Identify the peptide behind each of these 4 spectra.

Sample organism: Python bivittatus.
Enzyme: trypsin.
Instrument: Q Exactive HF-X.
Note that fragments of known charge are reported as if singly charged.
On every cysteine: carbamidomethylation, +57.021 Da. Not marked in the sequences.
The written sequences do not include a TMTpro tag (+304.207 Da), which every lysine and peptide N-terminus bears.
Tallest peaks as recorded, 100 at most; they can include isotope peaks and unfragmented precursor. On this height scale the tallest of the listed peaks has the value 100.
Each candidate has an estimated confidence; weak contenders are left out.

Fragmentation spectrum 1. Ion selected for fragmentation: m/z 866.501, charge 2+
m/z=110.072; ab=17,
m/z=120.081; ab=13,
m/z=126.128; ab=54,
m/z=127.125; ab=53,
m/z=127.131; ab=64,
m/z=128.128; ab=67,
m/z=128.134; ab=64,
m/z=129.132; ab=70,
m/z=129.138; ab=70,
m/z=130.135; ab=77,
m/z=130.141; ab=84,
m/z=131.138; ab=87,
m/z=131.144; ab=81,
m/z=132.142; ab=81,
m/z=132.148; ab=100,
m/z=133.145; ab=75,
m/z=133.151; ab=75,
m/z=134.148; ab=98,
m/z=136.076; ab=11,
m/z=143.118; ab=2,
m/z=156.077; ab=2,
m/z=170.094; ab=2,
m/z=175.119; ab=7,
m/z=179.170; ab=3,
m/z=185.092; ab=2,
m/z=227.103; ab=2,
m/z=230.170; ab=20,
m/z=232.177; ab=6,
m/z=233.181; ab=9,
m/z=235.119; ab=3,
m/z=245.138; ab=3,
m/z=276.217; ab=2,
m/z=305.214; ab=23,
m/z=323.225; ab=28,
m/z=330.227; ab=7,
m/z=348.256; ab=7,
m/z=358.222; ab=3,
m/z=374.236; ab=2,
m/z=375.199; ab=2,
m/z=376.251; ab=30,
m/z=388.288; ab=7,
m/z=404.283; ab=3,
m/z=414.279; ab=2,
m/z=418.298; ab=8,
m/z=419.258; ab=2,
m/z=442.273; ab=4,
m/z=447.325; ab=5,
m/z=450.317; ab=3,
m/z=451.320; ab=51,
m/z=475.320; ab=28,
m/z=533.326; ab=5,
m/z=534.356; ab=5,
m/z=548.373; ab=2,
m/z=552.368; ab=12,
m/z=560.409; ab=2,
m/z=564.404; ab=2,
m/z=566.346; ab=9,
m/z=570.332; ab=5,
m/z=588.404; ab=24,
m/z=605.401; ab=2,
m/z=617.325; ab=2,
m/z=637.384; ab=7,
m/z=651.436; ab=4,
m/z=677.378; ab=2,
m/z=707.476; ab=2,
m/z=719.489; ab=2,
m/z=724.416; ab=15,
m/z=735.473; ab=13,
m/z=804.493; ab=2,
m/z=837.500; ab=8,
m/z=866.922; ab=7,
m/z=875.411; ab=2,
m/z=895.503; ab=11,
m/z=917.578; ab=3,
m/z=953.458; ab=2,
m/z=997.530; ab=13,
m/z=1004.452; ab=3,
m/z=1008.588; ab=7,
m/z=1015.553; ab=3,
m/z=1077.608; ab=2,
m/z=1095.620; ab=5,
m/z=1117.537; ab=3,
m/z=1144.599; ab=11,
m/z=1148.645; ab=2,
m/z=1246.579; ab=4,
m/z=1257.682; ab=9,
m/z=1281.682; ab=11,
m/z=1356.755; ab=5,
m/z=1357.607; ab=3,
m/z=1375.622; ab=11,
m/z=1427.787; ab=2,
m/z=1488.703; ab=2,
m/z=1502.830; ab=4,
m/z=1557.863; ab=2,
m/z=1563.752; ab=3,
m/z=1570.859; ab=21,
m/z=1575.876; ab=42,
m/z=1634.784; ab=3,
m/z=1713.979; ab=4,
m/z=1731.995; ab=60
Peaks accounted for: y1 +K (451.32), y2 +D (566.35), y3 +A (637.38), y4 +S (724.42), y5 +L (837.50), y5^2 (419.26), y6 +C (997.53), y7 +F (1144.60), y8 +L (1257.68), y9 +V (1356.76), b1 +A (376.25), b2 +V (475.32), b3 +L (588.40), b4 +F (735.47), b5 +C (895.50), b6 +L (1008.59), b7 +S (1095.62), b9 +AD (1281.68), b7-H2O (1077.61), b8-H2O (1148.65), a1 (348.26), a2 (447.33), a3 (560.41), a4 (707.48), p (1732.00), Imm-F (120.08), tag ion (305.21), reporter (126.13), reporter (127.13), reporter (127.13), reporter (128.13), reporter (128.13), reporter (129.13), reporter (129.14), reporter (130.14), reporter (130.14), reporter (131.14), reporter (131.14), reporter (132.14), reporter (132.15), reporter (133.15), reporter (133.15), reporter (134.15)
Putative peptide: AVLFCLSADK [99%]
Mods: only the fixed ones | Protein match: Cofilin-2 (CFL2, A0A9F2WB31)

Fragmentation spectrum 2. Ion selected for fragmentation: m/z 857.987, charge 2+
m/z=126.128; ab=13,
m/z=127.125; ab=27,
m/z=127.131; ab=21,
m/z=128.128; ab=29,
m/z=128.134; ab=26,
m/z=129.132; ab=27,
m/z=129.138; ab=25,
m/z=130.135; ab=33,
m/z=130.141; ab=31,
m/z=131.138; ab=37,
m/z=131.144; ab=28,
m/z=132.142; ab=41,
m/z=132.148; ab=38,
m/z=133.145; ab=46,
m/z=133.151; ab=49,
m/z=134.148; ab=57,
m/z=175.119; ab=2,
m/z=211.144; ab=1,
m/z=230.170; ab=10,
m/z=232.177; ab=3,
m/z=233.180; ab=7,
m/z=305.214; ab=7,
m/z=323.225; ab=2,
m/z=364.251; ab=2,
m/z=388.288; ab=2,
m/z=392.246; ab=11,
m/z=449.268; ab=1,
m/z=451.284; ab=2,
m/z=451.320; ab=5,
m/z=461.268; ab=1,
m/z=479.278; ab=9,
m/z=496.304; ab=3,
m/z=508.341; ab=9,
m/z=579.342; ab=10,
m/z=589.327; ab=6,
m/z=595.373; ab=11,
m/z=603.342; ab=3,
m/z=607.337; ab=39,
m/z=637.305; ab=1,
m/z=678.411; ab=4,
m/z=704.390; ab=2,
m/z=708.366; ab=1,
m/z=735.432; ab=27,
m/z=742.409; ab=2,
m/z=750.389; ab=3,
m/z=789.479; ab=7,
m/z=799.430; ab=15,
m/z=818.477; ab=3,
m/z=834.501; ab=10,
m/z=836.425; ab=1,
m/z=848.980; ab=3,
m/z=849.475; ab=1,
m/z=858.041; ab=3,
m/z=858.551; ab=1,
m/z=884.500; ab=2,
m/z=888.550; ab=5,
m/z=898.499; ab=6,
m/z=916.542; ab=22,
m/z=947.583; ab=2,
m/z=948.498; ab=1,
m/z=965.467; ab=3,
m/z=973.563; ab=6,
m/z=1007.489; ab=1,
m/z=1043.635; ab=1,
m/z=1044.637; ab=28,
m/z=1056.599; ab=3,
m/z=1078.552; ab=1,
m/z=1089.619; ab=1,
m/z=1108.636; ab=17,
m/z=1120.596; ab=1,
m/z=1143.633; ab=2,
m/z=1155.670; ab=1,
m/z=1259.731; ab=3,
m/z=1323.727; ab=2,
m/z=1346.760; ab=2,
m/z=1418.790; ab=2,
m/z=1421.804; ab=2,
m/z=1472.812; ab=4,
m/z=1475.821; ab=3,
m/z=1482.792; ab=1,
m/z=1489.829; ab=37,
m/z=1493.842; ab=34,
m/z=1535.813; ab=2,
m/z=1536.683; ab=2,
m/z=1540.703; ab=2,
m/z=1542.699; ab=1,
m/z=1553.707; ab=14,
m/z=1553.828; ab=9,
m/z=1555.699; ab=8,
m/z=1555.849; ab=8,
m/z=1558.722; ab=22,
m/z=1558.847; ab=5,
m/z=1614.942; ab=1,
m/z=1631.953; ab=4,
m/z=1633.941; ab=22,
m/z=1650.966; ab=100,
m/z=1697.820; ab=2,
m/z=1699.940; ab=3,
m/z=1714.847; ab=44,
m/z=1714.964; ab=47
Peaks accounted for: y1 +K (451.32), y2 +G (508.34), y3 +S (595.37), y4 +M(ox) (742.41), y5 +G (799.43), y6 +V (898.50), y8 +PL (1108.64), y10 +SQ (1323.73), b1 +S (392.25), b2 +S (479.28), b3 +Q (607.34), b4 +P (704.39), b6 +LV (916.54), b7 +G (973.56), b8 +M(ox) (1120.60), y4-CH4SO (678.41), y5-CH4SO (735.43), y6-CH4SO (834.50), y7-CH4SO (947.58), y8-CH4SO (1044.64), y10-CH4SO (1259.73), b2-H2O (461.27), b3-H2O (589.33), b8-CH4SO (1056.60), b9-CH4SO (1143.63), a1 (364.25), a2 (451.28), a3 (579.34), a6 (888.55), p-H2O^2 (848.98), p (1714.96), tag ion (305.21), reporter (126.13), reporter (127.13), reporter (127.13), reporter (128.13), reporter (128.13), reporter (129.13), reporter (129.14), reporter (130.14), reporter (130.14), reporter (131.14), reporter (131.14), reporter (132.14), reporter (132.15), reporter (133.15), reporter (133.15), reporter (134.15), p-H2O^2 isotope (849.48)
Putative peptide: SSQPLVGM(ox)SGK [99%]
Mods: oxidation on M8 | Protein match: Myotubularin (MTM1, A0A9F2KT80)

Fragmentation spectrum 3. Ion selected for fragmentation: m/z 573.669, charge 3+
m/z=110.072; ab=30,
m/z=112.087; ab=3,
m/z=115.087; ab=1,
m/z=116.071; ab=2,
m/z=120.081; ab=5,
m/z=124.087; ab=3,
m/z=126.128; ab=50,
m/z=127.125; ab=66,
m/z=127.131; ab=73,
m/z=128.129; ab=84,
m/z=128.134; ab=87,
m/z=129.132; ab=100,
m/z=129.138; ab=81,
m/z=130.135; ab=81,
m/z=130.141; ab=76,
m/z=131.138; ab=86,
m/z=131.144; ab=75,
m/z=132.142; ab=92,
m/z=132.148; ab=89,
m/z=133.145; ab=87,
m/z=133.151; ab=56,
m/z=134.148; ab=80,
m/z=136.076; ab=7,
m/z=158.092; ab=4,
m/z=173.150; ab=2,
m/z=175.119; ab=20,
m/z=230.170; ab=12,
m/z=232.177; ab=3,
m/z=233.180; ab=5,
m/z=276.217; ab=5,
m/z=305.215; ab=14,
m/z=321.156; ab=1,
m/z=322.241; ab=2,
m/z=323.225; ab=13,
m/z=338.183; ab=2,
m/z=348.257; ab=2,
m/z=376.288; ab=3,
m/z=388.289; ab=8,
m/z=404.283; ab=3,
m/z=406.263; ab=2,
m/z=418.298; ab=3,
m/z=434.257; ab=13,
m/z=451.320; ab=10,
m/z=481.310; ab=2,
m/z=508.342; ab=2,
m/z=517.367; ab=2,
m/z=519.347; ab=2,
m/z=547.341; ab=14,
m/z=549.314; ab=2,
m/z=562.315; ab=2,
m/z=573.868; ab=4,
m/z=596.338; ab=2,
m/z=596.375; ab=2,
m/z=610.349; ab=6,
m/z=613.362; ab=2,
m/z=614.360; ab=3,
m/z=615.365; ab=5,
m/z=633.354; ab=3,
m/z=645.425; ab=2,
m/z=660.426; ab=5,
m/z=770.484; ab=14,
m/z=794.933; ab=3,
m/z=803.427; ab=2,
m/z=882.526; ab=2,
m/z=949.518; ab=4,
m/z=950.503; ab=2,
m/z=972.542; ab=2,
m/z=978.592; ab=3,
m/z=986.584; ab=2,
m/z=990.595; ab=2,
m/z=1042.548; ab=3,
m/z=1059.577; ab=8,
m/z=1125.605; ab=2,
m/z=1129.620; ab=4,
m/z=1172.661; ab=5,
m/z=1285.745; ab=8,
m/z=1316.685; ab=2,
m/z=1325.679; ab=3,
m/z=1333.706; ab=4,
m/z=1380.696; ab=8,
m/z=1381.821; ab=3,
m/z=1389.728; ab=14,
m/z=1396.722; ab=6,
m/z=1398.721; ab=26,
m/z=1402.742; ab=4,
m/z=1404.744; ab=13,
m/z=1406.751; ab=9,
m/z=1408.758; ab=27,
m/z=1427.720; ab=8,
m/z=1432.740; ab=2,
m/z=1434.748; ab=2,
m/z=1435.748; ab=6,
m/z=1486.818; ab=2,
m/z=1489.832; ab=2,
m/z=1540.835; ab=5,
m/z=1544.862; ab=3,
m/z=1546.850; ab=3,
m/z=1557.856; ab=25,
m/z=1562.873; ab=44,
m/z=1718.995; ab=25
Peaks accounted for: y1 +R (175.12), y2 +Y (338.18), y3 +K (770.48), y5 +SD (972.54), y6 +S (1059.58), y7 +I (1172.66), y8 +L (1285.75), b1 +E (434.26), b2 +L (547.34), b3 +I (660.43), b6 +SSD (949.52), b7 +K (1381.82), y1-NH3 (158.09), y2-NH3 (321.16), y6-NH3 (1042.55), a1 (406.26), a2 (519.35), p (1719.00), Imm-R-NH3 (112.09), Imm-Y (136.08), tag ion (305.22), reporter (126.13), reporter (127.13), reporter (127.13), reporter (128.13), reporter (128.13), reporter (129.13), reporter (129.14), reporter (130.14), reporter (130.14), reporter (131.14), reporter (131.14), reporter (132.14), reporter (132.15), reporter (133.15), reporter (133.15), reporter (134.15)
Putative peptide: ELISSDKYR [99%]
Mods: only the fixed ones | Protein match: Titin (TTN, A0A9F5I8Y1)

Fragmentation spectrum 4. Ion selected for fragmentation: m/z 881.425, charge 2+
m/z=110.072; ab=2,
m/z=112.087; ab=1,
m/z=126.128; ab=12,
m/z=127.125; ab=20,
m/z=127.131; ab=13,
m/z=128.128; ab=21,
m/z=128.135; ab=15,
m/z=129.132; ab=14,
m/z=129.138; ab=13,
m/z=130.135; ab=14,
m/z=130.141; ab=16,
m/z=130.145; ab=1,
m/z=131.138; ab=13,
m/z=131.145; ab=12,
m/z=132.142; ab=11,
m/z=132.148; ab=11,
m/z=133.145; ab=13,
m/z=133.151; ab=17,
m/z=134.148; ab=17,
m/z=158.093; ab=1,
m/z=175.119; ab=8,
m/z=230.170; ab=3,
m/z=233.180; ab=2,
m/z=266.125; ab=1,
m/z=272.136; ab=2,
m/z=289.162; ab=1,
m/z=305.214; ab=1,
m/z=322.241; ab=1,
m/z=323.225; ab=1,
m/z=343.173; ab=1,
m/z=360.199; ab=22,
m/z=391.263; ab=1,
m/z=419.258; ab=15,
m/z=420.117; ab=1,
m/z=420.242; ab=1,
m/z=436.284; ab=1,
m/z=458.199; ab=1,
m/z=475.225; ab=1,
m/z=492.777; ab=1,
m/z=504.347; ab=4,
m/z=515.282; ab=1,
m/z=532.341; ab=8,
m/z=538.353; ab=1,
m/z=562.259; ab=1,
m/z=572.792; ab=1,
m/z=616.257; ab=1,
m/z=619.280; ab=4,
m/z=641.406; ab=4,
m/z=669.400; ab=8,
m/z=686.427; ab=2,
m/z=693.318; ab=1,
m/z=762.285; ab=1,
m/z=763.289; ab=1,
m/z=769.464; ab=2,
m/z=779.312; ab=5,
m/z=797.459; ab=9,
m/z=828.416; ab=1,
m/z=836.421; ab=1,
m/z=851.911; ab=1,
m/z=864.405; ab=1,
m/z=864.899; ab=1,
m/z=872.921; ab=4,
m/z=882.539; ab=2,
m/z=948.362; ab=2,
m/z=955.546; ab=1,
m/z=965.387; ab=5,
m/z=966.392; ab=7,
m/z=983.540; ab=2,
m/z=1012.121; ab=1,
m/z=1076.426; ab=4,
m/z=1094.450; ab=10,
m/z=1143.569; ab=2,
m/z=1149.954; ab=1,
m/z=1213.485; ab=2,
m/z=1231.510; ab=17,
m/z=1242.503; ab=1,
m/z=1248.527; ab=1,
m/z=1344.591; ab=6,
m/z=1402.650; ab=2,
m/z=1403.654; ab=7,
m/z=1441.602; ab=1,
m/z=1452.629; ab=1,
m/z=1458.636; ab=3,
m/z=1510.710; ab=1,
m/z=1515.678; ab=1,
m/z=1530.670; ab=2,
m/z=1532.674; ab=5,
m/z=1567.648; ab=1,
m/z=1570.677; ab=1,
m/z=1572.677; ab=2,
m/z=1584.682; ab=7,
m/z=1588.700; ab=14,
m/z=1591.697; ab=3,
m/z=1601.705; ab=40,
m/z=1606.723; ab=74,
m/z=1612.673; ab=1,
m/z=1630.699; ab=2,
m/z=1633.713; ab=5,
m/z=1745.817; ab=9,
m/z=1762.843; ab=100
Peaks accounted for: y1 +R (175.12), y2 +N (289.16), y3 +A (360.20), y4 +D (475.23), y5 +S (562.26), y6 +G (619.28), y7 +C (779.31), y8 +W (965.39), b1 +N (419.26), b2 +I (532.34), b3 +H (669.40), b4 +Q (797.46), b5 +W (983.54), b6 +C (1143.57), b9 +GSD (1402.65), y1-NH3 (158.09), y2-NH3 (272.14), y3-NH3 (343.17), y4-NH3 (458.20), y7-NH3 (762.29), y8-NH3 (948.36), y9-NH3 (1076.43), y10-NH3 (1213.49), b9-NH3^2 (693.32), a1 (391.26), a2 (504.35), a3 (641.41), a4 (769.46), a5 (955.55), internal CGSD (420.12), Imm-H (110.07), Imm-R-NH3 (112.09), tag ion (305.21), reporter (126.13), reporter (127.13), reporter (127.13), reporter (128.13), reporter (128.14), reporter (129.13), reporter (129.14), reporter (130.14), reporter (130.14), reporter (130.15), reporter (131.14), reporter (131.15), reporter (132.14), reporter (132.15), reporter (133.15), reporter (133.15), reporter (134.15)
Putative peptide: NIHQWCGSDANR [99%]
Mods: only the fixed ones | Protein match: Gelsolin (GSN, A0A9F2QAA5)